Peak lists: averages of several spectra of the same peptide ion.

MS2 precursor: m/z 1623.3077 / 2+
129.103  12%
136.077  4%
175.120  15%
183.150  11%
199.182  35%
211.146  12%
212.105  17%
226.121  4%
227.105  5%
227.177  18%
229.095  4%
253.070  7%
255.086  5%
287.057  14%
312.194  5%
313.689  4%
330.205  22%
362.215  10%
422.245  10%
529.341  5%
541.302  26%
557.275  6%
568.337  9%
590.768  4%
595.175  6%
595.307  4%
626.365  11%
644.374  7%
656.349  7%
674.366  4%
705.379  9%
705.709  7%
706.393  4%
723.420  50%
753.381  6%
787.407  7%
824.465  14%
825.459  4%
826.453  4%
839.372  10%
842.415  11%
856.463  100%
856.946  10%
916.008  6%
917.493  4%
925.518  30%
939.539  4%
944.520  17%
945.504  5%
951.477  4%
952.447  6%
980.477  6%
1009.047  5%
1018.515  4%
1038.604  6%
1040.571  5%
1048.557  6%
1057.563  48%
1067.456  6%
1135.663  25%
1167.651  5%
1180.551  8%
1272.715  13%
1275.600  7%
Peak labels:
175.120	y1
626.365	y5
723.420	y6
824.465	y7
925.518	y8
1038.604	y9
1135.663	y10
1272.715	y11
916.008	y16++
944.520	y17++
1057.563	y19++
227.177	b2
706.393	y6-NH3
1048.557	y19-H2O++
199.182	a2
183.150	PL-CO internal
211.146	PL internal
227.105	PE internal
229.095	NN internal
312.194	PLT internal
656.349	PEGPFK internal
825.459	y7 13C
826.453	y7 13C2
What it could be: {"ILEQC[+57.0215]LNNM[+15.9949]PEGPFKADHPLTTPPPKER": "90%"}
Modified residues: carbamidomethylation on C5 and oxidation on M9
Elemental formula: C142H225N39O44S2
Calculated mass: 3244.6009 Da
Cleavages seen: 12 of 27
Protein's organism: Escherichia coli
Residues whose order the peaks leave open: E3-M9, P10-E11, P13-D17, P24-E27

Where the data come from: Sample from Escherichia coli. Fragmented using HCD.